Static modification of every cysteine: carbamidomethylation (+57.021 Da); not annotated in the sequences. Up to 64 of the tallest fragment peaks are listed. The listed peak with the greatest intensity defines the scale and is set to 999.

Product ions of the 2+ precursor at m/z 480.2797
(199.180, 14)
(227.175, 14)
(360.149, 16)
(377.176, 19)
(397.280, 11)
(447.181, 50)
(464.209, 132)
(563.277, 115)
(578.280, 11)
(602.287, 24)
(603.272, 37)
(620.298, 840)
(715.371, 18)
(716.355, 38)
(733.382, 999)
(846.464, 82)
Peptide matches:
  LIIGVSSDR [high]
Mods: none; Intensity explained: 100%; Backbone bonds with an ion: 6 of 8; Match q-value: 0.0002; Protein match: ATP synthase F(1) complex subunit gamma, mitochondrial (Atp5f1c, Q91VR2); Protein positions: 92-100; Taxon: Mus musculus; Neutral mass: 958.545 Da
Peak annotations: 733.382 [y7]; 620.298 [y6]; 464.209 [y4]; 563.277 [y5]; 846.464 [y8]; 447.181 [y4-NH3]; 716.355 [y7-NH3]; 603.272 [y6-NH3]; 602.287 [y6-H2O]; 377.176 [y3]; 715.371 [y7-H2O]; 360.149 [y3-NH3]; 227.175 [b2]; 199.180 [a2]; 397.280 [b4]

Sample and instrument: Organism: Mus musculus. Proteins were proteolysed with trypsin. Instrument for these spectra: timsTOF Pro. Note that fragments of known charge are reported as if singly charged.